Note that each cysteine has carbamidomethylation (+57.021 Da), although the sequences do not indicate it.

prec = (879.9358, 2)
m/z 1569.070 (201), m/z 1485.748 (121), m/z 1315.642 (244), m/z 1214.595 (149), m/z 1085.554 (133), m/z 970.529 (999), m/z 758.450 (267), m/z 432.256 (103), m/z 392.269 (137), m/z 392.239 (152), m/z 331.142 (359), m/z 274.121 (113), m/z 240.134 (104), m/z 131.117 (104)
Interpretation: LCGLTEDPDVQVSGIR
Match confidence: 99%
Calculated monoisotopic mass: 1757.8618 Da
Bond coverage: 8 of 15
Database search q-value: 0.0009
Order not shown by the fragments: L1-C2, P8-D9, V10-V12, S13-R16
Ion assignments:
b(2) 274.121
b(3) 331.142
y(4) 432.256
y(7) 758.450
y(9) 970.529
y(10) 1085.554
y(11) 1214.595
y(12) 1315.642
y(14) 1485.748

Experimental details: This one is from Bos taurus. The study asks how infection with the parasite Theileria annulata changes the protein cargo of extracellular vesicles released by host cells. EV were isolated from a bovine lymphosarcoma cell line (BL20) and the same line infected in vitro with T. annulata (TBL20), with six biological replicates each, and compared by label-free proteomics. Cells incubated 12 h in RPMI with 20% EV-depleted FCS; EV isolated from supernatant by ultracentrifugation, trypsin-digested; nanoLC-MS/MS on Q Exactive HF with Ultimate 3000; label-free quantification in Progenesis QI, Mascot search. The sample: strain: TBL20 (BL20 infected with Theileria annulata Hissar); material: extracellular vesicles from culture supernatant; treatment: Theileria annulata infection; time: 12 hours conditioning; medium: RPMI with 20% EV-depleted fetal calf serum; extract: ultracentrifugation EV pellet, tryptic digest. enzyme=trypsin.